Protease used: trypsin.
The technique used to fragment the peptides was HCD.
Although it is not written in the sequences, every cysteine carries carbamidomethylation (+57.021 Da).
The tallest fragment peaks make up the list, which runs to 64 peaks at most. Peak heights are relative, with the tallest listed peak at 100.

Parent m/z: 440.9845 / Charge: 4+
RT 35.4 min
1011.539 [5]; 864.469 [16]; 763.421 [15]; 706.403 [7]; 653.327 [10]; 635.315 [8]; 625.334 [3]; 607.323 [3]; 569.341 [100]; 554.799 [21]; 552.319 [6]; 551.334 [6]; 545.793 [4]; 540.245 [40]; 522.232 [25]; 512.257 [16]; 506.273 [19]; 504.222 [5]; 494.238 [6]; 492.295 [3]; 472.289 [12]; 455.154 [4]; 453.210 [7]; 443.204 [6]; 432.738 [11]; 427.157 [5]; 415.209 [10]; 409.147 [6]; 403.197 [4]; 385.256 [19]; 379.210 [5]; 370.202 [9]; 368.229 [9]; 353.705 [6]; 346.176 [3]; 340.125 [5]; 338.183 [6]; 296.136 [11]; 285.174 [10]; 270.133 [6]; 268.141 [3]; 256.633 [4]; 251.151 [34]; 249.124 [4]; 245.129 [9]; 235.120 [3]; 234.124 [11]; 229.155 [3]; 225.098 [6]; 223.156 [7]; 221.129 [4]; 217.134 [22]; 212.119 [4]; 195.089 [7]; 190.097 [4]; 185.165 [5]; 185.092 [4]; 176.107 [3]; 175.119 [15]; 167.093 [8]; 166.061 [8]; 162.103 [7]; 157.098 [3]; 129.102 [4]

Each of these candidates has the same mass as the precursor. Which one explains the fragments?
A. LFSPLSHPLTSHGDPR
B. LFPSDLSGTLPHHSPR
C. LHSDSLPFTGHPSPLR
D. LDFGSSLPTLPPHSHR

It is C, LHSDSLPFTGHPSPLR. Compare the matched b and y ions: 1 for A, 1 for B, 19 for C and 1 for D.

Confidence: 99%
Identified fragments:
y(5)	569.341
b(5)	540.245
b(2)	251.151
b(5)-H2O	522.232
internal PF-CO	217.134
y(10)++	554.799
y(3)	385.256
y(9)++	506.273
y(8)	864.469
y(1)	175.119
y(7)	763.421
y(4)	472.289
internal TGH	296.136
y(8)++	432.738
b(6)	653.327
y(5)++	285.174
internal PF	245.129
y(10)+++	370.202
y(3)-NH3	368.229
internal GH-CO	167.093
b(6)-H2O	635.315
a(2)	223.156
y(6)	706.403
b(4)	453.210
internal GH	195.089
y(5)-NH3	552.319
internal FTGH	443.204
b(3)	338.183
y(6)++	353.705
y(5)-H2O	551.334
internal HS	225.098
y(9)	1011.539
internal HSDS	427.157
internal HSD	340.125
internal FT	249.124
internal PS	185.092
y(10)-H2O++	545.793
internal FT-CO	221.129
internal PFTG	403.197
internal PFT	346.176
a(6)	625.334
internal PS-CO	157.098
internal HP	235.120